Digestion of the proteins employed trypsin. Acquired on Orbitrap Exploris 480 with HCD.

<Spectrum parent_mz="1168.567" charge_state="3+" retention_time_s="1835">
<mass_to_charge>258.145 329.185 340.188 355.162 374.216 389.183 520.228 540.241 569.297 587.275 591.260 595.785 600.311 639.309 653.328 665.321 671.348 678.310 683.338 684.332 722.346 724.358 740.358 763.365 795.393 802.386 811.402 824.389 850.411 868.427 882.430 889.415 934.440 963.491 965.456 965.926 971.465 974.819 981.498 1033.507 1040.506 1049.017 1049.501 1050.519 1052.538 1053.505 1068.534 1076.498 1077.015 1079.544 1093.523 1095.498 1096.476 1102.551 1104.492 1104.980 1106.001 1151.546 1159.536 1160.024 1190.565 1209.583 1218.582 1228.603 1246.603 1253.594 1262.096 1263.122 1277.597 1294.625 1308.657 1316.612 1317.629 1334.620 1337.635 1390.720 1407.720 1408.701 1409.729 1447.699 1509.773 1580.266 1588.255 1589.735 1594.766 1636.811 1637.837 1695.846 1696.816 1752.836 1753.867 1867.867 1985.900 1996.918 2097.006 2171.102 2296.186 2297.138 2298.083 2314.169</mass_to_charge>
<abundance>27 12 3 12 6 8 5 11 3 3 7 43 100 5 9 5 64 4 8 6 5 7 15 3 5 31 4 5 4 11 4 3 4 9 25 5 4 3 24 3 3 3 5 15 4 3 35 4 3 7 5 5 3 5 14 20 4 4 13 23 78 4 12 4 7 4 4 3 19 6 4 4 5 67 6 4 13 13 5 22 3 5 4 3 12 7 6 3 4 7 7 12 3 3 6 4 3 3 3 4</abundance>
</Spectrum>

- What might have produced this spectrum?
  SVAAPQEGQLSPEITQN[Deamidated]GTFLGSPQYMAPEQAR, 98%

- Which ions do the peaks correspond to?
  258.145 = b3+, 329.185 = b4+, 340.188 = int PEI, 355.162 = int PQE, 374.216 = y3+, 389.183 = int PQY, 540.241 = int PQEGQ, 569.297 = int PEITQ, 587.275 = y10-NH3++, 591.260 = int PQYMA, 595.785 = y10++, 600.311 = y5+, 639.309 = y11++, 653.328 = y6-H2O+, 665.321 = b7-H2O+, 671.348 = y6+, 683.338 = b7+, 722.346 = b8-H2O+, 724.358 = y13++, 740.358 = b8+, 802.386 = y7+, 850.411 = b9-H2O+, 868.427 = b9+, 934.440 = y17++, 963.491 = b10-H2O+, 965.456 = y8+, 981.498 = b10+, 1050.519 = b11-H2O+, 1068.534 = b11+, 1076.498 = y9-NH3+, 1093.523 = y9+, 1190.565 = y10+, 1209.583 = y22-H2O++, 1218.582 = y22++, 1253.594 = y23-NH3++, 1262.096 = y23++, 1277.597 = y11+, 1294.625 = b13+, 1316.612 = y12-H2O+, 1334.620 = y12+, 1407.720 = b14+, 1447.699 = y13+, 1588.255 = y29++, 1594.766 = y14+, 1636.811 = b16+, 1695.846 = y15+, 1752.836 = y16+, 1867.867 = y17+, 2097.006 = y19+

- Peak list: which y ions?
  y3, y5, y6, y7, y8, y9, y10, y11, y12, y13, y14, y15, y16, y17, y19, y22, y23 and y29.

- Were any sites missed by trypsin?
  No missed sites.

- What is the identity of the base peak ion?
  mz=600.311; ion=y5+; description=the last 5 residues (PEQAR), charge 1+